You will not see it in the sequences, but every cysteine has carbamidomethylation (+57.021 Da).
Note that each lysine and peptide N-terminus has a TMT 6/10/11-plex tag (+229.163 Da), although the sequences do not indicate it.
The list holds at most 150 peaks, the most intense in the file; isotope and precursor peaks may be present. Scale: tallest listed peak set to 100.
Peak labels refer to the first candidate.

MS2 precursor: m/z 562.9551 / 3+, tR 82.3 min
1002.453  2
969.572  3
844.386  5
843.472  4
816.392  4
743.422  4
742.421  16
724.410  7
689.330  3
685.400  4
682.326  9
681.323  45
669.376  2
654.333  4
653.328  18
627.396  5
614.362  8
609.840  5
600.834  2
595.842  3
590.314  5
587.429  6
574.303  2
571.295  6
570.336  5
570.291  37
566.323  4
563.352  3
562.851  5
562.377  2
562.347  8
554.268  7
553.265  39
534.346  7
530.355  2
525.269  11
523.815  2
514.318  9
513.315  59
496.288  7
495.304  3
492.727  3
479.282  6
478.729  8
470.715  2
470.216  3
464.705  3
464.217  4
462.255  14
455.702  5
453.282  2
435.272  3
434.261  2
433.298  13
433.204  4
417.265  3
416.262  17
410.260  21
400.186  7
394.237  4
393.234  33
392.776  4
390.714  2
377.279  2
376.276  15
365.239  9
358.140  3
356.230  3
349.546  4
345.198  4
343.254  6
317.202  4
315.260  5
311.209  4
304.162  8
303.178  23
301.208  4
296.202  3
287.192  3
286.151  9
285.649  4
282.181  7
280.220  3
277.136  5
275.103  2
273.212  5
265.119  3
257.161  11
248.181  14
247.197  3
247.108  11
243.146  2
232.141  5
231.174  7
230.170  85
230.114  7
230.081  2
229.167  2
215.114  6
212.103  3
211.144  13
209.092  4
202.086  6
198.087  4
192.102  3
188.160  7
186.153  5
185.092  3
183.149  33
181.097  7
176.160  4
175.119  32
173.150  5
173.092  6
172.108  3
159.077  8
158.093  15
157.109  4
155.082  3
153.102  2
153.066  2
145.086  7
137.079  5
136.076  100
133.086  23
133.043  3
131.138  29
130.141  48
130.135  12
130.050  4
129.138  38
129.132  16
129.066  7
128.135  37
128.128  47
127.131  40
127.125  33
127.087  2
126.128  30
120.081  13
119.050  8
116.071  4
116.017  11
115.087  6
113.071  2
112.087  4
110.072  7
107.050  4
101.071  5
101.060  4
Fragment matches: 101.071: Q immonium | 112.087: R-NH3 immonium | 126.128: reporter | 127.125: reporter | 127.131: reporter | 128.128: reporter | 128.135: reporter | 129.066: int GA | 129.132: reporter | 129.138: reporter | 130.135: reporter | 130.141: reporter | 131.138: reporter | 133.043: C(cam) immonium | 136.076: Y immonium | 137.079: Y immonium M+1 | 155.082: int AT-H2O | 157.109: y1-H2O | 158.093: y1-NH3 | 159.077: int TG | 173.092: int AT | 175.119: y1 | 183.149: int PI-CO | 211.144: int PI | 212.103: int TGA-H2O | 215.114: y2-NH3 | 230.114: int TGA | 230.170: intact tag | 231.174: intact tag M+1 | 232.141: y2 | 247.108: int YT-H2O | 257.161: y5 2+ | 265.119: int YT | 282.181: int PIA | 286.151: y3-NH3 | 303.178: y3 | 365.239: a1 | 393.234: b1 | 394.237: b1 M+1 | 416.262: y4 | 417.265: y4 M+1 | 496.288: y5-NH3 | 513.315: y5 | 514.318: y5 M+1 | 525.269: a2 | 553.265: b2 | 554.268: b2 M+1 | 614.362: y6 | 653.328: a3 | 654.333: a3 M+1 | 681.323: b3 | 682.326: b3 M+1 | 685.400: y7 | 724.410: y8-H2O | 742.421: y8 | 743.422: y8 M+1 | 816.392: a4 | 843.472: y9 | 844.386: b4 | 1002.453: b6
Peptide: YCQYTGATPIAGR
Estimated confidence: very high
Mods: only the fixed ones
Calculated monoisotopic mass: 1685.8398 Da
Intensity explained: 69%
Bond coverage: 12 of 12
From protein: Small ribosomal subunit protein uS2 (EHUX00137_LOCUS29396, R1E369)
Organism: Emiliania huxleyi
Residues the ladder does not order: none

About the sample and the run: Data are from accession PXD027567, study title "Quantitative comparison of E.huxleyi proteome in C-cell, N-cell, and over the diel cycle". Origin (species): Emiliania huxleyi. The digesting enzyme was trypsin. Mass spectrometer: Q Exactive HF. Fragmentation method: HCD.